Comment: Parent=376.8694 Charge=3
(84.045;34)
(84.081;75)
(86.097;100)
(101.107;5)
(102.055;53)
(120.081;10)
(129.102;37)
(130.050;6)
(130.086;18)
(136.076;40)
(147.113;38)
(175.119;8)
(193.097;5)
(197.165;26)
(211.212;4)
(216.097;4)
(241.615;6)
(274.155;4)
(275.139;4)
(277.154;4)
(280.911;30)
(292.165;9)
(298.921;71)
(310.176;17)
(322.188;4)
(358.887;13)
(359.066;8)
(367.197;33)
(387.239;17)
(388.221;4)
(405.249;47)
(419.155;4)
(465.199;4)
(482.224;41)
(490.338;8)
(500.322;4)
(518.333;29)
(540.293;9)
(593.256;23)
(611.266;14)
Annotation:
y1: 147.113
y2: 310.176
y3: 367.197
y4: 482.224
y4++: 241.615
y5: 611.266
b2: 292.165
b3: 405.249
b4: 518.333
y1-H2O: 129.102
y1-NH3: 130.086
y4-NH3: 465.199
y5-H2O: 593.256
b2-H2O: 274.155
b2-NH3: 275.139
b3-H2O: 387.239
b3-NH3: 388.221
b4-H2O: 500.322
a1: 101.107
a4: 490.338
int. YL: 277.154
imm. E-H2O: 84.045
imm. K-NH3: 84.081
imm. L/I: 86.097
imm. E: 102.055
imm. Y: 136.076
Top candidate: KYLLEN[Deamidated]GYK - very strong, 99%
Mods: deamidation on N6; Calculated mass: 1127.5863 Da; Backbone bonds with an ion: 7 of 8; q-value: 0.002; Measured neutral mass: 1127.586 Da

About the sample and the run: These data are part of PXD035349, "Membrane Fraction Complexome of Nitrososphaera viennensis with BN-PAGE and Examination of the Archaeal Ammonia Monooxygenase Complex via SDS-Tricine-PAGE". The analysed material came from Nitrososphaera viennensis EN76. The sample: strain: EN76; material: membrane fraction; medium: freshwater medium with ammonium chloride and pyruvate; setting: continuous bioreactor culture; extract: n-dodecyl-beta-D-maltoside solubilised membrane proteins, gel bands. Cleaved with trypsin. Acquisition was done on Q Exactive HF. Multiply charged fragments may be listed at their singly charged m/z, since the data were charge-deconvoluted.